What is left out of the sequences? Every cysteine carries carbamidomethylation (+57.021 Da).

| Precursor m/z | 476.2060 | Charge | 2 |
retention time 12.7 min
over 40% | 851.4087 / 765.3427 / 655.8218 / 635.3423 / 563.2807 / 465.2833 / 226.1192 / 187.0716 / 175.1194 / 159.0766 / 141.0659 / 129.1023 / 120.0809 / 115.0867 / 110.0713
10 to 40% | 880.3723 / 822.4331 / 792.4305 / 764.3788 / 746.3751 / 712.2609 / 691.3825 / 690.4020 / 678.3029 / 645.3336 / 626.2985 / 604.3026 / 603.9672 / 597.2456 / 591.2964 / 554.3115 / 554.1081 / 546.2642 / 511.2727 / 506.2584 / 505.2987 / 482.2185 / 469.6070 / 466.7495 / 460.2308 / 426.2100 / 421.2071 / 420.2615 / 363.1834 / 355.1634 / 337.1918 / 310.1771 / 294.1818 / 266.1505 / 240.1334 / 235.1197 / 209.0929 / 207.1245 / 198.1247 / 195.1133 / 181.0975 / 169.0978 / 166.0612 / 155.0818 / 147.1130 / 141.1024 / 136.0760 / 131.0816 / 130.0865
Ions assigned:
- b2, 187.0716
- a2, 159.0766
- y1-H2O, 129.1023
- y7, 765.3427
- y5, 563.2807
- F immonium, 120.0809
- y1, 147.1130
- y2, 294.1818
- y6, 678.3029
- y8, 880.3723
- y1-NH3, 130.0865
- y4, 506.2584
Call: ADSDGPDFK
Confidence: 0.99
Mods: none | Chemical formula: C40H58N10O17 | Calculated mass: 950.3981 Da | Precursor error: -0.7 ppm | Matched intensity: 30% | Species: Mus musculus | Neutral mass: 950.397 Da

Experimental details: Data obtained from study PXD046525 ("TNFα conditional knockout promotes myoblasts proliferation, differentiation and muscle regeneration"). Species: Mus musculus. Sample conditions: material: primary myoblasts; genotype: floxed control (Tnf flox); time: 2 days differentiation; extract: cytoplasmic protein fraction. Enzymatic digestion was performed using trypsin. MS2 spectra: HCD, acquired on Orbitrap Exploris 480.